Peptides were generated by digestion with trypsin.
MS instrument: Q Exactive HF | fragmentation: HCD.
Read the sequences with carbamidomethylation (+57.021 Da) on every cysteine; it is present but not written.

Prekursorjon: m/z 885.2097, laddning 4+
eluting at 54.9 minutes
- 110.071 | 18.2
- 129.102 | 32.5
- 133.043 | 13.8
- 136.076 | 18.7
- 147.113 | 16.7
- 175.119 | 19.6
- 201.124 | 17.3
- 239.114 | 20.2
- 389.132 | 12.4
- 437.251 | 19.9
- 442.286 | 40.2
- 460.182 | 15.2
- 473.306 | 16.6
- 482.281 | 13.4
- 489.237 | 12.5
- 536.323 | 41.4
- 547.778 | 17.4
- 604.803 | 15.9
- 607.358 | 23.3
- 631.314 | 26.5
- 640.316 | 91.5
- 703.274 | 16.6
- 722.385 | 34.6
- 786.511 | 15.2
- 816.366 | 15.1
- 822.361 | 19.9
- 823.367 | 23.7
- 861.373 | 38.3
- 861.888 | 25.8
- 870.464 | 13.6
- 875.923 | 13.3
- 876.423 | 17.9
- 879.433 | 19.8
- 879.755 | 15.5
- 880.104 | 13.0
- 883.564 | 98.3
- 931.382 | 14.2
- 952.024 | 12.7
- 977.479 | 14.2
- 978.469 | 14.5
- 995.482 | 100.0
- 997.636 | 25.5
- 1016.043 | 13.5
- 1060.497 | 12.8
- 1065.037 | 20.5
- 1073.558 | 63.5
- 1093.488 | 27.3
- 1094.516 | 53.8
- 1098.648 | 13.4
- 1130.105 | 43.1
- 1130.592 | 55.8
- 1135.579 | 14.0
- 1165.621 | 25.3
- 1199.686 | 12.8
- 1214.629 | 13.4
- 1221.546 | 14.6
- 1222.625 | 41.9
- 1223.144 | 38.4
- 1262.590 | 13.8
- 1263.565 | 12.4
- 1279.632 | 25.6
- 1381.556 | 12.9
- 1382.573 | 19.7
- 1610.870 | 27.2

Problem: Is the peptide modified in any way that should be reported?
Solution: No.

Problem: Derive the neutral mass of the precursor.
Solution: Neutral mass = 4 × (m/z − 1.00728) = 3536.810 Da.

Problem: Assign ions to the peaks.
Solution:
147.11	y1
473.31	y5
786.51	y8
883.56	y9
442.29	y9++
1098.65	y11
1610.87	y16
1016.04	y19++
1073.56	y20++
1130.11	y21++
1165.62	y22++
239.11	b2
437.25	b4
536.32	b5
607.36	b6
722.39	b7
995.48	b10
547.78	b11++
604.80	b12++
1279.63	b13
640.32	b13++
129.10	y1-H2O
201.12	y2-NH3
1065.04	y20-NH3++
977.48	b10-H2O
489.24	b10-H2O++
1262.59	b13-NH3
631.31	b13-H2O++
389.13	DTGD internal
110.07	Imm-H
136.08	Imm-Y

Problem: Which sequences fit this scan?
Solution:
1) HTVVVADTGDVNAIDEYKPQDATTNPSLILAAAK | 99%

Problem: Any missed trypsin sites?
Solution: Missed cleavages: none.